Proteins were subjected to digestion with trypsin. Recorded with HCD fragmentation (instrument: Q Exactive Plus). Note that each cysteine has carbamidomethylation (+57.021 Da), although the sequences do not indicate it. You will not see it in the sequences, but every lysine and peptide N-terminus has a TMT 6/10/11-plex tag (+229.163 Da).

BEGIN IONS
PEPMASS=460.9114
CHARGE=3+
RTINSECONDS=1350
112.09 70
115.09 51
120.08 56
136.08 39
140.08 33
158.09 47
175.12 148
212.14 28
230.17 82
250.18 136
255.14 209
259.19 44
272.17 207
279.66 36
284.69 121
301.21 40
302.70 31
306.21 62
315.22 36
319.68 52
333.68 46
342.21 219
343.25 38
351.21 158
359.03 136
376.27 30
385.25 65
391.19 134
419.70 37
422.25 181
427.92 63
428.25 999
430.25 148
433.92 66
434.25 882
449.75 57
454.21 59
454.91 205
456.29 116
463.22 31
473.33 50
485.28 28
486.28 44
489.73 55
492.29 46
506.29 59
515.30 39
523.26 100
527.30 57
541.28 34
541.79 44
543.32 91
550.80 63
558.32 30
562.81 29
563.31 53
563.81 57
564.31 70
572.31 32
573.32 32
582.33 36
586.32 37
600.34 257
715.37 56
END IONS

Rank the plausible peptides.
LRS[Phospho]DGSAIPR, 99%

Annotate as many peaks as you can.
Imm-R-NH3 112.09, y1-NH3 158.09, y1 175.12, tag ion 230.17, b2^2 250.18, y2-NH3 255.14, y2 272.17, b3-H3PO4^2 284.69, b3^2 333.68, b4-H3PO4^2 342.21, b1 343.25, y3 385.25, b4^2 391.19, b5^2 419.70, precursor-H3PO4^3 428.25, b7-H3PO4^2 449.75, b6-H2O^2 454.21, precursor-H2O^3 454.91, y4 456.29, b6^2 463.22, b7-H2O^2 489.73, b8-H3PO4^2 506.29, y5 543.32, y6-H2O 582.33, y6 600.34, y7 715.37

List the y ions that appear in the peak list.
y1, y2, y3, y4, y5, y6 and y7.

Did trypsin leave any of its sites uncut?
Cleavage did not occur after R2; the total is 1.